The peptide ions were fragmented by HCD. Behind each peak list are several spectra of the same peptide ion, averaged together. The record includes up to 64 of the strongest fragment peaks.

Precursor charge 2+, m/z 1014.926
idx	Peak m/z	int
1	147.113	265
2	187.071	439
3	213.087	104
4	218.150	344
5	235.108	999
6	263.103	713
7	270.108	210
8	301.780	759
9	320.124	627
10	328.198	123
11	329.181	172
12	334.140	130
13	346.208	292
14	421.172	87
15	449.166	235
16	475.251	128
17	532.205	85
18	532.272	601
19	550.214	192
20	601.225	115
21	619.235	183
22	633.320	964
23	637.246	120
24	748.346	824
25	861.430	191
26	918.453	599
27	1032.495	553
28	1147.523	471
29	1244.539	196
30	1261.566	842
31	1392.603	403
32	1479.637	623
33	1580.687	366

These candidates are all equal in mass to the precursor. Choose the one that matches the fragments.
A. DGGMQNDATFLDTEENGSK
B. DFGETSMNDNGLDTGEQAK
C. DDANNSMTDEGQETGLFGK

Option: B; peptide: DFGETSMNDNGLDTGEQAK. Count the b and y ions that match: 1 for A, 20 for B and 1 for C.

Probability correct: 99%
Ion assignments: y1 at 147.113 | int(GE) at 187.071 | y2 at 218.150 | a2 at 235.108 | b2 at 263.103 | b3 at 320.124 | y3-H2O at 328.198 | y3-NH3 at 329.181 | int(FGE) at 334.140 | y3 at 346.208 | a4 at 421.172 | b4 at 449.166 | y4 at 475.251 | b5-H2O at 532.205 | y5 at 532.272 | b5 at 550.214 | b6-H2O at 619.235 | y6 at 633.320 | b6 at 637.246 | y7 at 748.346 | y8 at 861.430 | y9 at 918.453 | y10 at 1032.495 | y11 at 1147.523 | y12-NH3 at 1244.539 | y12 at 1261.566 | y13 at 1392.603 | y14 at 1479.637 | y15 at 1580.687